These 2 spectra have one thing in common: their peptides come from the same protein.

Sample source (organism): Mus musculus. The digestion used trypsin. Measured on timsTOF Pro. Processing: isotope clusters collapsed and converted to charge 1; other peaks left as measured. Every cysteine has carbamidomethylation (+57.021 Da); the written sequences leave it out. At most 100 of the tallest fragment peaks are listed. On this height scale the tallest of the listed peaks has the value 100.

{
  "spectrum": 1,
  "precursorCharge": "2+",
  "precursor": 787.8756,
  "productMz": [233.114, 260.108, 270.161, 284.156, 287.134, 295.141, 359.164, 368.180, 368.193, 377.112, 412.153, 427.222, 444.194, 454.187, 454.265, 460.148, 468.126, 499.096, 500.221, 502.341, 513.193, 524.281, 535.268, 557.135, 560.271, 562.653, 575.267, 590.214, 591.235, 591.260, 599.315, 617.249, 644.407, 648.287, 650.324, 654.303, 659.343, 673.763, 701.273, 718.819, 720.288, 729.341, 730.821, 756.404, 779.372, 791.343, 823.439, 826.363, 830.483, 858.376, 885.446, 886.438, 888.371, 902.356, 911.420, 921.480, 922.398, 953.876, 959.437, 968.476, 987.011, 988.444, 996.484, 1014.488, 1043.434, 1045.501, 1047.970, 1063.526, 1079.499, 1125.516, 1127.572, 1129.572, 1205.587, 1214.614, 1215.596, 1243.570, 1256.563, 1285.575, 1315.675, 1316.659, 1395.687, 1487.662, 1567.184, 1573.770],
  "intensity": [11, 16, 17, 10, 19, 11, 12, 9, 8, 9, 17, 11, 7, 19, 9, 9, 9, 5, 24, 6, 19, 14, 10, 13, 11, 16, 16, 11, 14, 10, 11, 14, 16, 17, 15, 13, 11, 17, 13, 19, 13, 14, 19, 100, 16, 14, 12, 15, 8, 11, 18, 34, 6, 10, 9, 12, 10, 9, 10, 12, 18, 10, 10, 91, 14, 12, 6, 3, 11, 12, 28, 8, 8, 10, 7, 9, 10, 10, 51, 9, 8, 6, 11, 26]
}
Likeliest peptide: VCTSLEEPSNSVPR 99%
Ions assigned: y7 (756.404), y9 (1014.488), y10 (1127.572), y8 (885.446), p-NH3 2+ (779.372), b2 (260.108), y13-H2O 2+ (729.341), y6 (659.343), y9-H2O (996.484), b12-H2O (1285.575), y11 (1214.614)

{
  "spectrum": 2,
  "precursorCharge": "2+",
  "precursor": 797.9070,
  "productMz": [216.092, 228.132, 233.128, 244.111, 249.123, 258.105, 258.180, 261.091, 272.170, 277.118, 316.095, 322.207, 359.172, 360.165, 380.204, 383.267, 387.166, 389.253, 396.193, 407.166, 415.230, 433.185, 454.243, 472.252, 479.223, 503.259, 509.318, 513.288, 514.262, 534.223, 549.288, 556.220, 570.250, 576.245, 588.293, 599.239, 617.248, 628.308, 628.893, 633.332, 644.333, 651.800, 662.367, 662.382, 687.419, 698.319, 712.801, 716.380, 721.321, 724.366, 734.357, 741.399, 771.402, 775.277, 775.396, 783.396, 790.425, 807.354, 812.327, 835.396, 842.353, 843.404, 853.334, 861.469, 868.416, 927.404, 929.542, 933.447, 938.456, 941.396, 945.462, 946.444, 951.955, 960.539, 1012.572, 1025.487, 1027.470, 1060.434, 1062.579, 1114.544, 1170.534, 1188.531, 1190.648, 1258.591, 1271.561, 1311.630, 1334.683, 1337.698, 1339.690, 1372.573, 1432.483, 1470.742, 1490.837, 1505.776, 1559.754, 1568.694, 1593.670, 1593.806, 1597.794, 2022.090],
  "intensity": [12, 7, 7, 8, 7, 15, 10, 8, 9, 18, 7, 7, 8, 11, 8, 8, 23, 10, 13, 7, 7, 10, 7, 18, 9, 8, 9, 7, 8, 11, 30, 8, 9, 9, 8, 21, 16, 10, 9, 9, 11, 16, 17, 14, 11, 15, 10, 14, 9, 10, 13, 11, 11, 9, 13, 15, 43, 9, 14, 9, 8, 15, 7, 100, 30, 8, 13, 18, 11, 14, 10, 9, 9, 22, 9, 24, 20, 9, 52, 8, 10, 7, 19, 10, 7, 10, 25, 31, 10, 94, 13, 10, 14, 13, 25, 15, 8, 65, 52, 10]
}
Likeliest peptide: EQFETVAQLSDSLK 99%
Ions assigned: y8 (861.469), y7 (790.425), y12 (1337.698), y5 (549.288), b3-H2O (387.166), y9 (960.539), y11 (1190.648), y9-NH3 2+ (472.252), b8 (933.447), y6 (662.367), b5-H2O (617.248), b2 (258.105), b4 (534.223), y13-H2O 2+ (724.366)

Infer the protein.
Nesprin-2 (Syne2, Q6ZWQ0).